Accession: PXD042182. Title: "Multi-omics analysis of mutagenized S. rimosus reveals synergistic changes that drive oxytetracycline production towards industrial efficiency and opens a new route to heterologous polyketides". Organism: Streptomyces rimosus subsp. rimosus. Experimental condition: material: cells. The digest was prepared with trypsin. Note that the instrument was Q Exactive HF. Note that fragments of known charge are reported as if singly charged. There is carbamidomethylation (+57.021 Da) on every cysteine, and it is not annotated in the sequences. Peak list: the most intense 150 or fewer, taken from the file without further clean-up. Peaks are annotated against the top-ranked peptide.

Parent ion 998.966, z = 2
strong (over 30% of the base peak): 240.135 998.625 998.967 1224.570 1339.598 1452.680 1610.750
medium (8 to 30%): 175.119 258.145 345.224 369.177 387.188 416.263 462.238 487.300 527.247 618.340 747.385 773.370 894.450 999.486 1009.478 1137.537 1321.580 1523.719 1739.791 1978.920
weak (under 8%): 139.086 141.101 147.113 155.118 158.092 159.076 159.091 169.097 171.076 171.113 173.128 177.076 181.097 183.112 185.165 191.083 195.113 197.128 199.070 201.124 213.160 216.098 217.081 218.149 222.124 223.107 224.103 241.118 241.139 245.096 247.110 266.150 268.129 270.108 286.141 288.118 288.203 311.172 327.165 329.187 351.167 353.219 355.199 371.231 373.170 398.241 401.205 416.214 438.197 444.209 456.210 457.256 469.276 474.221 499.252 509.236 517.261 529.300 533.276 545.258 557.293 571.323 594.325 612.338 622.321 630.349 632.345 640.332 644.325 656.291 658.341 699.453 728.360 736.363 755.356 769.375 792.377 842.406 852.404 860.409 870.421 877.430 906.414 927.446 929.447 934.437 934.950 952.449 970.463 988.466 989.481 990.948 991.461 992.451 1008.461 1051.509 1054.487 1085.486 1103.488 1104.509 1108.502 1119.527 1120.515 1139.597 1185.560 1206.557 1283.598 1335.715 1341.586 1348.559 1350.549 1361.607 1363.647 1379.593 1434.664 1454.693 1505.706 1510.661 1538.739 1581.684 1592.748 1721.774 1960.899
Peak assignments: y1 +R (175.119), y2 +L (288.203), y3 +G (345.224), y4 +A (416.263), y5 +A (487.300), y6 +M (618.340), y7 +E (747.385), y8 +F (894.450), y9 +D (1009.478), y10 +Q (1137.537), y11 +S (1224.570), y12 +D (1339.598), y13 +I (1452.680), y14 +A (1523.719), y15 +S (1610.750), y16 +E (1739.791), b2 +EK (258.145), b3 +E (387.188), b4 +S (474.221), b5 +A (545.258), b6 +I (658.341), b7 +D (773.370), b8 +S (860.409), b9 +Q (988.466), b10 +D (1103.488), b12 +FE (1379.593), b14 +MA (1581.684), y1-NH3 (158.092), y8-NH3 (877.430), y9-NH3 (992.451), y10-H2O (1119.527), y10-NH3 (1120.515), y11-H2O (1206.557), y12-H2O (1321.580), y13-H2O (1434.664), y14-H2O (1505.706), y15-H2O (1592.748), y16-H2O (1721.774), b2-H2O (240.135), b2-NH3 (241.118), b3-H2O (369.177), b4-H2O (456.210), b5-H2O (527.247), b6-H2O (640.332), b7-H2O (755.356), b10-H2O (1085.486), a5 (517.261), a6 (630.349), parent 2+ (998.967), internal SA (159.076), internal GL (171.113), internal ES-H2O (199.070), internal SQ (216.098), internal ES (217.081), internal ESA-H2O (270.108), internal ESA (288.118), internal ESAI (401.205), internal KESA (416.214), internal IDSQ (444.209), b2-H2O M+1 (241.139)
Rank 1: EKESAIDSQDFEMAAGLR
Probability correct: 99%
Cleavages seen: 16 of 17; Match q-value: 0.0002; Organism: Streptomyces rimosus; Measured neutral mass: 1995.917 Da